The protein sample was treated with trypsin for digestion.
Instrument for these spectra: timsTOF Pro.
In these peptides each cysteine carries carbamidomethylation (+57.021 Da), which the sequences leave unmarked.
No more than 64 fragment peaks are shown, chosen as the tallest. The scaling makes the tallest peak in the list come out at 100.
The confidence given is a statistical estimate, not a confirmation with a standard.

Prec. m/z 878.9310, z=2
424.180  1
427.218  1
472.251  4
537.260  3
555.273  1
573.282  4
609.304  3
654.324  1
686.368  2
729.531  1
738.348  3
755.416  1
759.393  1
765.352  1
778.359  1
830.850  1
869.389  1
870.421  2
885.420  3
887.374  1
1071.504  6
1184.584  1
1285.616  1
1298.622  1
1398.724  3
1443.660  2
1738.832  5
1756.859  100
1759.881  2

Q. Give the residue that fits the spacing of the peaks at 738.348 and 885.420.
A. gap=147.072; residue=phenylalanine (F); residue mass=147.068

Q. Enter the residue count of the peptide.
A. Its length is 15 residues.

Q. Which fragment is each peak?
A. 1756.859 -> p, 1071.504 -> y(8), 573.282 -> b(6), 472.251 -> y(4), 1398.724 -> y(11), 609.304 -> y(5), 885.420 -> y(7), 738.348 -> y(6), 870.421 -> p-NH3++, 686.368 -> b(7), 1285.616 -> b(11), 555.273 -> b(6)-H2O, 1184.584 -> y(9)

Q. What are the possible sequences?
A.
* EGATTLLWFEHPAER (confidence 99%)